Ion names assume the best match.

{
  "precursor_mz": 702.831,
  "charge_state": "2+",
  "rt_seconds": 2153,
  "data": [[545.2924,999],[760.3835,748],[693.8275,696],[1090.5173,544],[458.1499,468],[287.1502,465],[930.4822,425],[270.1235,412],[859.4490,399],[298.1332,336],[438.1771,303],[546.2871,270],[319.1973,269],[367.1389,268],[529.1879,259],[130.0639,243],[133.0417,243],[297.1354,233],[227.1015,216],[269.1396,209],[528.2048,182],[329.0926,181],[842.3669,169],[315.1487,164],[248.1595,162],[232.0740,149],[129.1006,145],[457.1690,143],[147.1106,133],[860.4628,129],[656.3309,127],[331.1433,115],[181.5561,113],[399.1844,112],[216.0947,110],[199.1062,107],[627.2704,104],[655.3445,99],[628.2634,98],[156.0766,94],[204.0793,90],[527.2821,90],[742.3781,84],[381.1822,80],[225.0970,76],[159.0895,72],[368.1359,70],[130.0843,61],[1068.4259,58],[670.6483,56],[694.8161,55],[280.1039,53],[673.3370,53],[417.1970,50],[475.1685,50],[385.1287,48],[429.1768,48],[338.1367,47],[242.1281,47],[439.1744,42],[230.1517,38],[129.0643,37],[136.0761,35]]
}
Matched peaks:
147.11,y1
248.16,y2
319.20,y3
545.29,y5
760.38,y7
859.45,y8
930.48,y9
1090.52,y10
315.15,b2
475.17,b3
129.10,y1-H2O
130.08,y1-NH3
230.15,y2-H2O
527.28,y5-H2O
655.34,y6-H2O
656.33,y6-NH3
742.38,y7-H2O
297.14,b2-H2O
457.17,b3-H2O
458.15,b3-NH3
528.20,b4-H2O
529.19,b4-NH3
627.27,b5-H2O
842.37,b7-H2O
287.15,a2
693.83,p-H2O++
199.11,int PE-CO
204.08,int C(+57.02)A-CO
227.10,int PE
232.07,int C(+57.02)A
331.14,int C(+57.02)AV
399.18,int PEAT
133.04,immonium C(cam)
159.09,immonium W
Top candidate: QWC(+57.02)AVSQPEATK
How sure: high
Calculated mass: 1403.6503 Da
Cleavages seen: 8 of 11
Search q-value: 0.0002
Protein: Lactotransferrin (LTF, P02788)
Measured neutral mass: 1403.647 Da
Order not fixed by the main ion series: Q1-W2, S6-Q7, P8-E9

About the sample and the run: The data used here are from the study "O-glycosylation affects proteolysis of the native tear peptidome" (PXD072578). The specimen is from Homo sapiens. The sample: material: tear fluid; extract: endogenous peptides (10 kDa filtrate). These are peptides measured without any protease digest. MS2 spectra: HCD, acquired on Orbitrap Eclipse.